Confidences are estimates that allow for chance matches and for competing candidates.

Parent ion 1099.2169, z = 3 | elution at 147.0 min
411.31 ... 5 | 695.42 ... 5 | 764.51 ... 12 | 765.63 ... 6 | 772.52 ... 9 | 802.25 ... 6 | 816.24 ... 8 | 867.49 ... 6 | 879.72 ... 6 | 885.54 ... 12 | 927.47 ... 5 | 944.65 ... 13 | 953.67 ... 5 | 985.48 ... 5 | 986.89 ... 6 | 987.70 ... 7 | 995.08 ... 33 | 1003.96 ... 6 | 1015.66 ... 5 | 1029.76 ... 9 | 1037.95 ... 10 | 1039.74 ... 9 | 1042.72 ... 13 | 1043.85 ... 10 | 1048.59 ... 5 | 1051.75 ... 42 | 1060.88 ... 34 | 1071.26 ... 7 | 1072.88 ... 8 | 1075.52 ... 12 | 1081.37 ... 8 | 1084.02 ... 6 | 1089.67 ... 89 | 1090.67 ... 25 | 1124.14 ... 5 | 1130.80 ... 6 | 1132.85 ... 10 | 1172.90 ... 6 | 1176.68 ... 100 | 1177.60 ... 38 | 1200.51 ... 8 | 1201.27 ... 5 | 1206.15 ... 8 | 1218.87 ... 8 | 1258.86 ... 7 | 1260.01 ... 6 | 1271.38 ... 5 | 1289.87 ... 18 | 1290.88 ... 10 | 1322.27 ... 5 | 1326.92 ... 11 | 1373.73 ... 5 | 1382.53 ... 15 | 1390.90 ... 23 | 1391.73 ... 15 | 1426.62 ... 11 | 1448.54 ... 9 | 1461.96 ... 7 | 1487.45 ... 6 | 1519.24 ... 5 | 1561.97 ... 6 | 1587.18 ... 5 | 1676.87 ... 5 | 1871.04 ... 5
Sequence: DESLAQQLFDFHNMTGATLSPIDSYLLLR (98%)
Calculated monoisotopic mass: 3294.6231 Da
Observed mass: 3294.629 Da
Order not shown by the fragments: D1-L4, A5-Q6, F11-M14, T15-G16, P21-D23, S24-L26, L27-R29
Ion assignments:
411.31 ... 5 [unassigned] | 695.42 ... 5 [unassigned] | 764.51 ... 12 [y6] | 765.63 ... 6 [y6 isotope] | 772.52 ... 9 [b7] | 802.25 ... 6 [unassigned] | 816.24 ... 8 [unassigned] | 867.49 ... 6 [unassigned] | 879.72 ... 6 [unassigned] | 885.54 ... 12 [b8] | 927.47 ... 5 [unassigned] | 944.65 ... 13 [b17-H2O^2+] | 953.67 ... 5 [b17^2+] | 985.48 ... 5 [unassigned] | 986.89 ... 6 [unassigned] | 987.70 ... 7 [unassigned] | 995.08 ... 33 [b18-H2O^2+] | 1003.96 ... 6 [b18^2+] | 1015.66 ... 5 [unassigned] | 1029.76 ... 9 [unassigned] | 1037.95 ... 10 [unassigned] | 1039.74 ... 9 [unassigned] | 1042.72 ... 13 [unassigned] | 1043.85 ... 10 [unassigned] | 1048.59 ... 5 [unassigned] | 1051.75 ... 42 [b19-H2O^2+] | 1060.88 ... 34 [b19^2+] | 1071.26 ... 7 [unassigned] | 1072.88 ... 8 [unassigned] | 1075.52 ... 12 [y19^2+] | 1081.37 ... 8 [unassigned] | 1084.02 ... 6 [unassigned] | 1089.67 ... 89 [y9] | 1090.67 ... 25 [y9 isotope] | 1124.14 ... 5 [unassigned] | 1130.80 ... 6 [unassigned] | 1132.85 ... 10 [y20^2+] | 1172.90 ... 6 [unassigned] | 1176.68 ... 100 [y10] | 1177.60 ... 38 [y10 isotope] | 1200.51 ... 8 [b22-H2O^2+ or b22-NH3^2+] | 1201.27 ... 5 [unassigned] | 1206.15 ... 8 [y21^2+] | 1218.87 ... 8 [unassigned] | 1258.86 ... 7 [unassigned] | 1260.01 ... 6 [unassigned] | 1271.38 ... 5 [unassigned] | 1289.87 ... 18 [y11] | 1290.88 ... 10 [y11 isotope] | 1322.27 ... 5 [unassigned] | 1326.92 ... 11 [y23^2+] | 1373.73 ... 5 [y12-NH3] | 1382.53 ... 15 [unassigned] | 1390.90 ... 23 [y12] | 1391.73 ... 15 [unassigned] | 1426.62 ... 11 [y25^2+] | 1448.54 ... 9 [b26^2+] | 1461.96 ... 7 [y13] | 1487.45 ... 6 [unassigned] | 1519.24 ... 5 [unassigned] | 1561.97 ... 6 [unassigned] | 1587.18 ... 5 [unassigned] | 1676.87 ... 5 [b14] | 1871.04 ... 5 [unassigned]

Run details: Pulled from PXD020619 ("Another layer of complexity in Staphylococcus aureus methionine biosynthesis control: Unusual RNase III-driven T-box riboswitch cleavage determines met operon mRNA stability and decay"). Species: Staphylococcus aureus subsp. aureus str. Newman. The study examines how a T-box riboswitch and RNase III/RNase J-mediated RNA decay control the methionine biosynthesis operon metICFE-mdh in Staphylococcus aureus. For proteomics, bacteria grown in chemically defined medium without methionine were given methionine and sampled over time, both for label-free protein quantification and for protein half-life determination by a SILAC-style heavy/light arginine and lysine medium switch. The proteins had been digested by trypsin. Fragmentation: CID. The fragment scans are low resolution (about ±0.5 m/z).